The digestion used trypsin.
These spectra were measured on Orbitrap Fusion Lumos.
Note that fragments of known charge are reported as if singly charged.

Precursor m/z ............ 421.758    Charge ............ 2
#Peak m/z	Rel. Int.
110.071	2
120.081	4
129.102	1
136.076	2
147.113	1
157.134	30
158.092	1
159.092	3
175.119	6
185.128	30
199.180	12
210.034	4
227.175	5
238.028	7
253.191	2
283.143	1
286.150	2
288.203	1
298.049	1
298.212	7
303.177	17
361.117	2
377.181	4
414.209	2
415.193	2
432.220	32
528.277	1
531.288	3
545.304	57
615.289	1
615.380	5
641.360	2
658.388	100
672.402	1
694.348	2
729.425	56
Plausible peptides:
- LALLEQR: low, 50%
- LALIEQR: low, 50%
Mass alone cannot separate the I and L versions.
Neutral mass: 841.501 Da
Interpreted peaks for the leading candidate: {"a2": 157.134, "y1-17": 158.092, "y1": 175.119, "b2": 185.128, "internal-LL-28": 199.180, "internal-LL": 227.175, "y2-17": 286.150, "b3": 298.212, "y2": 303.177, "y3-18": 414.209, "y3-17": 415.193, "y3": 432.220, "y4-17": 528.277, "y4": 545.304, "y5-17": 641.360, "y5": 658.388, "y6": 729.425}